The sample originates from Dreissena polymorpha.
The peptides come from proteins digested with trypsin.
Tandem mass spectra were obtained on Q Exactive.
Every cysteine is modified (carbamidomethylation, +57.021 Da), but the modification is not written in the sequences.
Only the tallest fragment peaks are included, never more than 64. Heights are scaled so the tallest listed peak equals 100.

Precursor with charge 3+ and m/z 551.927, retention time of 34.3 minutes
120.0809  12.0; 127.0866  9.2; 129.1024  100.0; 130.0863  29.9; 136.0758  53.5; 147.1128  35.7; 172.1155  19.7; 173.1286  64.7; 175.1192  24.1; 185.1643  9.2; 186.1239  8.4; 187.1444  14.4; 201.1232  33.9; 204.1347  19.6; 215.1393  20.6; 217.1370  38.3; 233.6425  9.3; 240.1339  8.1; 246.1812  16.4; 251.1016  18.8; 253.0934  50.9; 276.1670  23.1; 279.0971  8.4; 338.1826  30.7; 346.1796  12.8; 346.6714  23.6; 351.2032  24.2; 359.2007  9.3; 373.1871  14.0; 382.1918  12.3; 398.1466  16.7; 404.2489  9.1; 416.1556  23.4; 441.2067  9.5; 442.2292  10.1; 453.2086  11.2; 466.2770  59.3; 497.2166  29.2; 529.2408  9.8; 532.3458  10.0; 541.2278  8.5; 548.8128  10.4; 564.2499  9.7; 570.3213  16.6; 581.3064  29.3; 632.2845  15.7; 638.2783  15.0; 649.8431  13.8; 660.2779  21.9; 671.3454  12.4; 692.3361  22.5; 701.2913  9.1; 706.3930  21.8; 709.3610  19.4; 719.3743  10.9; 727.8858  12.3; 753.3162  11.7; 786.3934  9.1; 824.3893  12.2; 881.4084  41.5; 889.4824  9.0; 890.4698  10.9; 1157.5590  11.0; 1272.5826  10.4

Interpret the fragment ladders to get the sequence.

For the precursor at m/z 551.927 in charge state 3+, the neutral mass is 1652.759 Da.

y series (read from the C-terminus; start 19.018, water plus a proton):
y1 147.1128: +128.0950 = K
y3 466.2770: +319.1642 = possibly R + Y
y4 581.3064: +115.0294 = D
y5 709.3610: +128.0546 = Q
y6 824.3893: +115.0283 = D
y7 881.4084: +57.0191 = G
y9 1157.5590: +276.1506 = possibly L/I + Y
y10 1272.5826: +115.0236 = D
From the end of the y ladder to the whole peptide (MH+): 381.18 = an open gap

b series | from N-terminus | start H+ (1.007):
b(n) 382.1918: +381.1845 = an open gap
b(n) 497.2166: +115.0248 = D
b(n) 660.2779: +163.0613 = Y

Joining the ladders at b 660.2779 and y 881.4084: 113.09 = L/I

Together the steps give <381.1845>DYLGDQD<319.1642>K, with each open stretch written as its mass. Each L may be isoleucine.

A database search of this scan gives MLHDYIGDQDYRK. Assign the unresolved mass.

MLH accounts for the 381.1845 gap (calc. 381.183).
YR accounts for the 319.1642 gap (calc. 319.164).
Its calculated mass is 1652.762 Da, and the precursor gives 1652.759.

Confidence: confident
Assignments:
| m/z | ion |
|---|---|
| 129.1024 | y1-H2O |
| 130.0863 | y1-NH3 |
| 136.0758 | immonium Y |
| 147.1128 | y1 |
| 217.1370 | a2 |
| 233.6425 | y3^2 |
| 346.1796 | y5-H2O^2 |
| 346.6714 | y5-NH3^2 |
| 382.1918 | b3 |
| 416.1556 | int. HDY |
| 441.2067 | y7^2 |
| 466.2770 | y3 |
| 497.2166 | b4 |
| 529.2408 | int. LHDY |
| 581.3064 | y4 |
| 632.2845 | a5 |
| 660.2779 | b5 |
| 692.3361 | y5-NH3 |
| 709.3610 | y5 |
| 824.3893 | y6 |
| 881.4084 | y7 |
| 1157.5590 | y9 |
| 1272.5826 | y10 |